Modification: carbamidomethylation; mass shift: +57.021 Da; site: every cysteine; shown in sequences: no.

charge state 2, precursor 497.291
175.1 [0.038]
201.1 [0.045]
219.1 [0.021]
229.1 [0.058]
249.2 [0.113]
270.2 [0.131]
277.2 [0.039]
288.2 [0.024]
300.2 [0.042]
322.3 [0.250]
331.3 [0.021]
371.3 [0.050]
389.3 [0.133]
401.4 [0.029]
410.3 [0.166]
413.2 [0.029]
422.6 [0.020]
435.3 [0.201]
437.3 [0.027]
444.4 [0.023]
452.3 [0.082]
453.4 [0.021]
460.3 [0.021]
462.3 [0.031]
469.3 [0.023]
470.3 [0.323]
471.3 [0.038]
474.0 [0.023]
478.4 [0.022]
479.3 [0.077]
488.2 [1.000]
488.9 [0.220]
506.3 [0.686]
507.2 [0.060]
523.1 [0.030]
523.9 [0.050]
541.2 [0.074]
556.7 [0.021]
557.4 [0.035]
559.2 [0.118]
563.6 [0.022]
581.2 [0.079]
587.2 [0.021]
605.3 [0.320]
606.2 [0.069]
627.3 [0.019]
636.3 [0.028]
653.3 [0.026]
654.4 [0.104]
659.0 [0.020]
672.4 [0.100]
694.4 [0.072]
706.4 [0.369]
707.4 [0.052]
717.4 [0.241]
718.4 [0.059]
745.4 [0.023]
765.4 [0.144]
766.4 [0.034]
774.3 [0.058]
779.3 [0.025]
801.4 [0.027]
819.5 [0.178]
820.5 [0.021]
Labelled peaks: y2 at 322.3 | y3 at 435.3 | y4 at 506.3 | y5 at 605.3 | y6 at 706.4 | y7^2 at 410.3 | b3 at 288.2 | b4 at 389.3 | b6 at 559.2 | b7 at 672.4 | b3-18 at 270.2 | b5-18 at 470.3 | b6-18 at 541.2 | b7-18 at 654.4 | y7 or b8 at 819.5 | b5-18+i at 471.3 | y4+i at 507.2 | y5+i at 606.2 | y6+i at 707.4
Sequences that fit: {"SSLTVALFR": "confident, 99%"}
Calculated mass: 992.5655 Da
Intensity explained: 52%
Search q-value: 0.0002
Observed mass: 992.567 Da
Residues the ladder does not order: F8-R9

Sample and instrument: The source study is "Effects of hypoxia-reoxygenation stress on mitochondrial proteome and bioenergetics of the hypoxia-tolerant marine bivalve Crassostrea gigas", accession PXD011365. The sample comes from Magallana gigas. The protein sample was treated with trypsin for digestion. Frag. method: CID. The fragment scans are low resolution (about ±0.5 m/z).